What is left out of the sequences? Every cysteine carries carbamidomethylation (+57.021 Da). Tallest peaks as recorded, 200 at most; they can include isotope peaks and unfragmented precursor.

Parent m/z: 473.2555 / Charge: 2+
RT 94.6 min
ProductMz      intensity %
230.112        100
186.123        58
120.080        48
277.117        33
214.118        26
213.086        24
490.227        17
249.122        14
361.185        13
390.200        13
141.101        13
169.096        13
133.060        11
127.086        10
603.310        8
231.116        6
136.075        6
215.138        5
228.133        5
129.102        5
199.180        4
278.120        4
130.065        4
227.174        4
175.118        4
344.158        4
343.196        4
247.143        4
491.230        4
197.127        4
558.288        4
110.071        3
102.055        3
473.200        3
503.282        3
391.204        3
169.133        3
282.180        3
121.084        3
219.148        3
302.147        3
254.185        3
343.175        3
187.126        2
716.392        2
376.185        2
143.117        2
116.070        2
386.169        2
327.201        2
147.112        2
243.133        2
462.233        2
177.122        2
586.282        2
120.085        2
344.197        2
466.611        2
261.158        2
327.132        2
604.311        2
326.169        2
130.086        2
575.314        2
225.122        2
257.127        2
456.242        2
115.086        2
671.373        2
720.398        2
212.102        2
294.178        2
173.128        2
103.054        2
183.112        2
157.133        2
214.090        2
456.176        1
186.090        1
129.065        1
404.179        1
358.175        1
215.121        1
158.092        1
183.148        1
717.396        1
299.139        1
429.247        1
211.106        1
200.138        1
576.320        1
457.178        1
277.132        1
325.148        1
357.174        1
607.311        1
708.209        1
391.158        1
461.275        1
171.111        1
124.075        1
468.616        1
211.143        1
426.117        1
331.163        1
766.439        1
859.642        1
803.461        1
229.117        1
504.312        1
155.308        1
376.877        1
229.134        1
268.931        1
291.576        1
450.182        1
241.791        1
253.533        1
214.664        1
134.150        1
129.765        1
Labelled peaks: {"116.070": "y(1)+", "212.102": "b(2)-H2O+", "213.086": "b(2)-NH3+", "214.090": "b(2)-NH3+ isotope", "230.112": "b(2)+", "231.116": "b(2)+ isotope", "326.169": "b(3)-NH3+", "343.196": "b(3)+", "344.197": "b(3)+ isotope", "490.227": "y(4)+", "491.230": "y(4)+ isotope", "575.314": "a(5)+", "576.320": "a(5)+ isotope", "586.282": "b(5)-NH3+", "603.310": "b(5)+", "604.311": "b(5)+ isotope", "716.392": "b(6)+", "717.396": "b(6)+ isotope", "766.439": "b(7)-CH4SO+"}
ID: TQLLM(+15.99)INP (70%); TQLLMINP(+15.99) (25%)
Localization is not certain.
Protein: BMA-UNC-44, isoform h (Bma-unc-44, A0A0J9XLP7) | Protein positions: 33-40 | Protein's organism: Brugia malayi | Observed mass: 944.496 Da

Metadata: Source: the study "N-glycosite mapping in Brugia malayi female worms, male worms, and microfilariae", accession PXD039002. The sample was obtained from Brugia malayi. Sample conditions: material: microfilariae; time: microfilariae; treatment: PNGase F deglycosylation in 18O water; extract: total tryptic peptides (no enrichment). Proteolysis was carried out with trypsin. The peptide ions were fragmented by HCD; the mass spectrometer was Q Exactive.